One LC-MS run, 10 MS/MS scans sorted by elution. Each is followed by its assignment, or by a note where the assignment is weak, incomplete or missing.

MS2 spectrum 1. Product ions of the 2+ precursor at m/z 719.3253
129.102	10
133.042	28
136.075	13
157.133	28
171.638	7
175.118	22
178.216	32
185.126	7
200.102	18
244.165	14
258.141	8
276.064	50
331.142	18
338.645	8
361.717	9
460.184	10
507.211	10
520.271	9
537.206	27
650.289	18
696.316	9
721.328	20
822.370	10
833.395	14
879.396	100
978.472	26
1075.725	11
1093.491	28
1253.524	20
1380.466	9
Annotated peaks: 175.118: y1 +R, 537.206: y4 +S(+27.99)C(+57.02)S, 650.289: y5 +I, 721.328: y6 +A, 822.370: y7 +T, 879.396: y8 +G, 978.472: y9 +V, 1093.491: y10 +D, 1253.524: y11 +C(+57.02), 185.126: b2 +AL, 460.184: b4 +C(+57.02)D, 157.133: a2, 258.141: internal VGT, 276.064: internal C(+57.02)D, 133.042: Imm-C(cam)
Peptide call: ALC(+57.02)DVGTAIS(+27.99)C(+57.02)SR
Confidence in the match: uncertain
Alternatives: ALC(+57.02)DVGTAISC(+57.02)S(+27.99)R (uncertain)
From protein: Vitamin K epoxide reductase complex subunit 1 (VKORC1, Q9BQB6)

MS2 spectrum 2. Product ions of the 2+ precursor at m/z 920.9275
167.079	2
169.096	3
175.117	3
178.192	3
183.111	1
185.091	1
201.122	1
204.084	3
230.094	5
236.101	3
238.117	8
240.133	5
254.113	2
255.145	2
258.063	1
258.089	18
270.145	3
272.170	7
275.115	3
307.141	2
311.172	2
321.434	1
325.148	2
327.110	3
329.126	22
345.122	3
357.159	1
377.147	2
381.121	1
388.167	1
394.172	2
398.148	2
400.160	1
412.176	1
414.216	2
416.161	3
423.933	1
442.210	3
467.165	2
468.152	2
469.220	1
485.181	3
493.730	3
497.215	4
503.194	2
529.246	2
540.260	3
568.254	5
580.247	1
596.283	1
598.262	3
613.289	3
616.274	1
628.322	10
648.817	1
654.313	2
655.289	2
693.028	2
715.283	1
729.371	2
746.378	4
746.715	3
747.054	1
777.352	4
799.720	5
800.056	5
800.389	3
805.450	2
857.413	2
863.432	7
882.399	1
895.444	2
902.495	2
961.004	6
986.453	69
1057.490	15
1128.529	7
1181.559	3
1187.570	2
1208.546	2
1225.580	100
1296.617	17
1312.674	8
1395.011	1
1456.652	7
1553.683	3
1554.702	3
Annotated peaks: 175.117: y1 +R, 272.170: y2 +P, 628.322: y5 +PC(+57.02)V, 729.371: y6 +T, 986.453: y8 +PC(+57.02), 493.730: y8(2+), 1057.490: y9 +A, 529.246: y9(2+), 1128.529: y10 +A, 1225.580: y11 +P, 613.289: y11(2+), 1296.617: y12 +A, 648.817: y12(2+), 1456.652: y13 +C(+57.02), 1553.683: y14 +P, 777.352: y14(2+), 201.122: b2 +IS, 616.274: b6, 255.145: y2-NH3, 1208.546: y11-NH3, 183.111: b2-H2O, 270.145: b3-H2O, 598.262: b6-H2O, 167.079: internal SP-H2O, 169.096: internal AP, 185.091: internal SP, 230.094: internal PC(+57.02)-CO, 240.133: internal APA, 258.089: internal PC(+57.02), 311.172: internal APAA, 327.110: internal SPC(+57.02)-H2O, 329.126: internal PC(+57.02)A, 345.122: internal SPC(+57.02), 357.159: internal PC(+57.02)V, 416.161: internal SPC(+57.02)A, 497.215: internal PC(+57.02)APA, 568.254: internal PC(+57.02)APAA
Peptide call: ISSPC(+57.02)APAAPC(+57.02)TPC(+57.02)VPR
Confidence in the match: secure
Mods: carbamidomethylation on C5, carbamidomethylation on C11 and carbamidomethylation on C14
Calculated monoisotopic mass: 1839.8430 Da
Mass error: -1.4 ppm
Intensity explained: 73%

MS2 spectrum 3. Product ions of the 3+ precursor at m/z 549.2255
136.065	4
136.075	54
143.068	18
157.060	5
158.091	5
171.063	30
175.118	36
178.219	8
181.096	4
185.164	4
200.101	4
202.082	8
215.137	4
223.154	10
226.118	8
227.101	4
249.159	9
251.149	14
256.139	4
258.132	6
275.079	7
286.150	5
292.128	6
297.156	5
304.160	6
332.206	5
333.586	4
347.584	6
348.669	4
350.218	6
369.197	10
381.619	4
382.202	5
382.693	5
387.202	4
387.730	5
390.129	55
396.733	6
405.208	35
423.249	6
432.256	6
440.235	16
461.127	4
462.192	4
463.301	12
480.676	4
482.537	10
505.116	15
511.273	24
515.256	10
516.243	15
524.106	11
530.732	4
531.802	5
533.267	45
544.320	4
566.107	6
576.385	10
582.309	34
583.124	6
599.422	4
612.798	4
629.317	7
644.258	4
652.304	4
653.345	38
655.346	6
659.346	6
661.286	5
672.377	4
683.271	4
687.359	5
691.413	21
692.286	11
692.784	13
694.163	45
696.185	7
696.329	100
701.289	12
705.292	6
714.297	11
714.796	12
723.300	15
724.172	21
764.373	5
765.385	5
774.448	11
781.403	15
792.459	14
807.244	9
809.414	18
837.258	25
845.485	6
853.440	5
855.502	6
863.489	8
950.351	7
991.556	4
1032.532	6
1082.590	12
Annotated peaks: 175.118: y1 +R, 304.160: y2 +E, 405.208: y3 +T, 533.267: y4 +Q, 696.329: y5 +Y, 348.669: y5(2+), 809.414: y6 +L, 202.082: b2 +SN, 724.172: b6, 837.258: b7 +I, 158.091: y1-NH3, 286.150: y2-H2O, 387.202: y3-H2O, 515.256: y4-H2O, 516.243: y4-NH3, 258.132: y4-H2O(2+), 136.075: Imm-Y
Peptide call: SNPEDQILYQTER plus an iron(III) ion in place of three protons (+52.911 Da), site not determined
Confidence in the match: probable
From protein: Malectin (MLEC, Q14165)

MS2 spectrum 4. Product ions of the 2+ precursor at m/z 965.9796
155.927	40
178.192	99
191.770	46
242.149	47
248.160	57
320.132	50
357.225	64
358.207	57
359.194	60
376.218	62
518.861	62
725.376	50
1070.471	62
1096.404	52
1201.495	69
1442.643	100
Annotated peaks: 248.160: y2 +TK, 376.218: y3 +Q, 357.225: b3 +SLR, 1070.471: b10, 1201.495: b11 +M, 1442.643: b13 +QL, 358.207: y3-H2O, 359.194: y3-NH3, 242.149: internal QL
Peptide call: SLRPGEEDEGMQLLQTK
Confidence in the match: probable
Mods: none
Calculated monoisotopic mass: 1929.9466 Da
Mass error: -1.0 ppm
Intensity explained: 59%
From protein: Receptor for retinol uptake STRA6 (STRA6, Q9BX79)

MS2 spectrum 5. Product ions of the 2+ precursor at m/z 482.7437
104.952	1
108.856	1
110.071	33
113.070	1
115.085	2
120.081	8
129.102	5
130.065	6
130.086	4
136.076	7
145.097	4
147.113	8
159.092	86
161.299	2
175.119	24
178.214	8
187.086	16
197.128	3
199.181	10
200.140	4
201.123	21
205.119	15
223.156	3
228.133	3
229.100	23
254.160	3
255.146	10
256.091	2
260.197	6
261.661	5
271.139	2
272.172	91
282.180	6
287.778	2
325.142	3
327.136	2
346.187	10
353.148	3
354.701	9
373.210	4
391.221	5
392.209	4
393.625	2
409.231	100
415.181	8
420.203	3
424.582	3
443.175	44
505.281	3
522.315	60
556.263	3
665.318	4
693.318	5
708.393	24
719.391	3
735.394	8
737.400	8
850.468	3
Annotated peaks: 175.119: y1 +R, 272.172: y2 +P, 409.231: y3 +H, 522.315: y4 +I, 261.661: y4(2+), 708.393: y5 +W, 354.701: y5(2+), 443.175: b3 +C(+39.99)LW, 556.263: b4 +I, 693.318: b5 +H, 254.160: y2-H2O, 255.146: y2-NH3, 391.221: y3-H2O, 346.187: y5-NH3(2+), 229.100: a2, 415.181: a3, 110.071: Imm-H, 159.092: Imm-W
Peptide call: C(+39.99)LWIHPR
Confidence in the match: favoured

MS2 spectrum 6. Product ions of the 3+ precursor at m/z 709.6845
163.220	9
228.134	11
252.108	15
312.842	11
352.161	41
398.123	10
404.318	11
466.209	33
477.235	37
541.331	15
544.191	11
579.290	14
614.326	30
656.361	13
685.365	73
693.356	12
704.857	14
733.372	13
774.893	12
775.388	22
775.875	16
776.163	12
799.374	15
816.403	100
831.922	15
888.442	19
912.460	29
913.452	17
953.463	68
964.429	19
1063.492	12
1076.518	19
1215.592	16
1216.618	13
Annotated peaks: 614.326: y6, 685.365: y7 +A, 816.403: y8 +M, 953.463: y9 +H, 477.235: y9(2+), 1215.592: y11 +YV, 693.356: y13(2+) +GL, 774.893: y14(2+) +Y, 888.442: y16(2+) +NI, 352.161: b3 +DVH, 466.209: b4 +N, 579.290: b5 +I, 799.374: b7 +YG, 912.460: b8 +L, 228.134: internal NI, 252.108: internal HN, 775.388: y14(2+)+i
Peptide call: DVHNIYGLYVHMATAD(-18.01)GLR
Confidence in the match: uncertain
Alternatives: DVHNIYGLYVHMAT(-18.01)ADGLR (outside chance)
From protein: Neutral alpha-glucosidase AB (GANAB, Q14697)

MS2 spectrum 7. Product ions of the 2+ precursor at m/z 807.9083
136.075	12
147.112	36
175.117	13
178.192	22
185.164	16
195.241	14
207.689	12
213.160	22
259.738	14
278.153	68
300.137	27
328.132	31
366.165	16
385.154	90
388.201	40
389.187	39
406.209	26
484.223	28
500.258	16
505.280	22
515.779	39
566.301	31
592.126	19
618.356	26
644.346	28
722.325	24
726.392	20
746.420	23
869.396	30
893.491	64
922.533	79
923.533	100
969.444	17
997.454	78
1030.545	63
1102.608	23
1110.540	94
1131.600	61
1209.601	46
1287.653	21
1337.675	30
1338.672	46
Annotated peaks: 147.112: y1 +K, 278.153: y2 +M, 406.209: y3 +Q, 505.280: y4 +V, 618.356: y5 +L, 746.420: y6 +Q, 893.491: y7 +F, 1030.545: y8 +H, 515.779: y8(2+), 1131.600: y9 +T, 566.301: y9(2+), 644.346: y11(2+) +GV, 328.132: b3 +C(+39.99)AI, 385.154: b4 +G, 484.223: b5 +V, 722.325: b7 +TH, 869.396: b8 +F, 997.454: b9 +Q, 1110.540: b10 +L, 1209.601: b11 +V, 1337.675: b12 +Q, 388.201: y3-H2O, 389.187: y3-NH3, 300.137: a3, 185.164: internal LV-CO, 213.160: internal LV, 1338.672: b12+i
Peptide call: C(+39.99)AIGVTHFQLVQMK
Confidence in the match: favoured

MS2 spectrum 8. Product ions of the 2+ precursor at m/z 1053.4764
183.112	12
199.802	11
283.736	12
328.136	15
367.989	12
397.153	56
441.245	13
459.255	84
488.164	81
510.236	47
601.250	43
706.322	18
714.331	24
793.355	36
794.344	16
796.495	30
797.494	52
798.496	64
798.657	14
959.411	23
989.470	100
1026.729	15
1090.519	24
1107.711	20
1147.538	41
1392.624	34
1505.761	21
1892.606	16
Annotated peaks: 459.255: y5, 706.322: y7 +SC(+57.02), 793.355: y8 +S, 989.470: y10 +PV, 1090.519: y11 +T, 1147.538: y12 +G, 1392.624: y14 +NM, 328.136: b3 +C(+39.99)AL, 488.164: b4 +C(+57.02), 601.250: b5 +L, 714.331: b6 +I, 959.411: b8 +NM, 441.245: y5-H2O
Peptide call: C(+39.99)ALC(+57.02)LINMGTPVSSC(+57.02)PGGTK
Confidence in the match: favoured

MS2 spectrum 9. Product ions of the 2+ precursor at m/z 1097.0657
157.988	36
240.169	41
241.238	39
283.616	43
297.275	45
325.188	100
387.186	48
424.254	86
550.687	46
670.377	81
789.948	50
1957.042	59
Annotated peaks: 387.186: b4, 670.377: b7 +LAV
Peptide call: LSDALAVEDDQVAPVPLNVVE
Confidence in the match: uncertain

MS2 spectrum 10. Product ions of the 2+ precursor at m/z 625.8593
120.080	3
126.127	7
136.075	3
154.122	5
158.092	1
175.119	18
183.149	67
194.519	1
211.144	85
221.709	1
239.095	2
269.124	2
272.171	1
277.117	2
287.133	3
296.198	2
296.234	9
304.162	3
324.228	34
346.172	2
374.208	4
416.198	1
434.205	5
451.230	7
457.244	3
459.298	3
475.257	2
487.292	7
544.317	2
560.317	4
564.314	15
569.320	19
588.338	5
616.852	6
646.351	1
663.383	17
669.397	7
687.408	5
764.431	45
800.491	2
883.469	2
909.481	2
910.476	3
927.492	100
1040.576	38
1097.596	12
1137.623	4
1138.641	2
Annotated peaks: 175.119: y1 +R, 272.171: y2 +P, 927.492: y7, 1040.576: y8 +L, 1137.623: y9 +P, 569.320: y9(2+), 211.144: b2 +LP, 324.228: b3 +L, 158.092: y1-NH3, 909.481: y7-H2O, 910.476: y7-NH3, 560.317: y9-H2O(2+), 183.149: a2, 296.234: a3, 616.852: prec-H2O(2+)
Peptide call: LPLRMPDRPR
Confidence in the match: favoured

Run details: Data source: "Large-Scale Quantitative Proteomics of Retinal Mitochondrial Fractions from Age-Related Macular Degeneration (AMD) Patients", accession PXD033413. In terms of species, the sample is from Homo sapiens. Sample conditions: material: retinal pigment epithelium, organelle-enriched fraction; clinical group: no AMD (Minnesota Grading System stage 1). Proteins were subjected to digestion with trypsin. Recorded on Orbitrap Fusion Lumos.